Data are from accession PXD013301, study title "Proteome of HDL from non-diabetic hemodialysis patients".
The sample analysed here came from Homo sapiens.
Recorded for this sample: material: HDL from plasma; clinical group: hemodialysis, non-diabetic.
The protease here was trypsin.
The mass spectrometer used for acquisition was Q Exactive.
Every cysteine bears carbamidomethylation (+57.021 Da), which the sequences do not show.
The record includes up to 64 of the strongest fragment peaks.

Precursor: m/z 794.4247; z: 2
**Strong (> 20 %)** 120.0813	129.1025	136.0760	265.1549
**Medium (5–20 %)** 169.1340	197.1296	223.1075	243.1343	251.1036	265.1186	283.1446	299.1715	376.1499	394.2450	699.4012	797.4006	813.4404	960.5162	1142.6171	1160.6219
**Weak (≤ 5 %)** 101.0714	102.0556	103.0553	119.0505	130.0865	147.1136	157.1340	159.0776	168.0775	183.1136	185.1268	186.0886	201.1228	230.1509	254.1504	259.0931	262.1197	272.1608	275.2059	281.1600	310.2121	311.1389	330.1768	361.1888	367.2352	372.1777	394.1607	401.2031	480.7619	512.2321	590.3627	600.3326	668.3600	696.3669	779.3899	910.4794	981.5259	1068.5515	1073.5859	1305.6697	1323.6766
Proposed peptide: KAGTELVNFLSYFV
Certainty: 99%
Modified residues: none; Formula: C76H114N16O21; Monoisotopic mass: 1586.8344 Da; Matched intensity: 68%; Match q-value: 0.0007; Protein's organism: Homo sapiens; Neutral mass: 1586.835 Da
Ions assigned:
ion	m/z
Imm-E	102.0556
Imm-F	120.0813
Imm-Y	136.0760
int. GT	159.0776
b2-NH3	183.1136
int. LS	201.1228
int. SY-CO	223.1075
int. EL	243.1343
int. SY	251.1036
int. NF	262.1197
y2	265.1549
int. YF-CO	283.1446
int. YF	311.1389
int. GTEL	401.2031
b9++	480.7619
b6	600.3326
b7	699.4012
b8	813.4404
b9	960.5162
b10	1073.5859
b11-H2O	1142.6171
b11	1160.6219
b12-H2O	1305.6697
b12	1323.6766